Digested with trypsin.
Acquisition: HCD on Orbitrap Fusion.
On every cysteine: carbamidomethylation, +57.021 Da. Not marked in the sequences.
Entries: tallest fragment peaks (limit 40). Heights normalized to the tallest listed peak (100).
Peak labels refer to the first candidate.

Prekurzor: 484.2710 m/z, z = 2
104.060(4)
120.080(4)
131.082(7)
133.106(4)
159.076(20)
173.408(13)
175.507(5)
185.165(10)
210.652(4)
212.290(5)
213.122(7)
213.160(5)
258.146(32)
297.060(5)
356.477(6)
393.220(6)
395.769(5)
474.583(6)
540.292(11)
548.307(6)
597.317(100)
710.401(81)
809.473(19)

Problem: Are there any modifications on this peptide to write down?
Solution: No, nothing to report.

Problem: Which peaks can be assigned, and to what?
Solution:
- 393.220: y3
- 540.292: y4
- 597.317: y5
- 710.401: y6
- 809.473: y7
- 159.076: b2
- 258.146: b3
- 131.082: a2
- 185.165: internal-VL-CO
- 213.160: internal-VL
- 120.080: imm(F)

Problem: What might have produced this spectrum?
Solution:
1) SAVLGFFAR - 99%

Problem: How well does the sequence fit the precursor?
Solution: Calculation gives m/z 484.2716, hence an error of -1.3 ppm.

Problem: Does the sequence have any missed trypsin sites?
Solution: None were missed.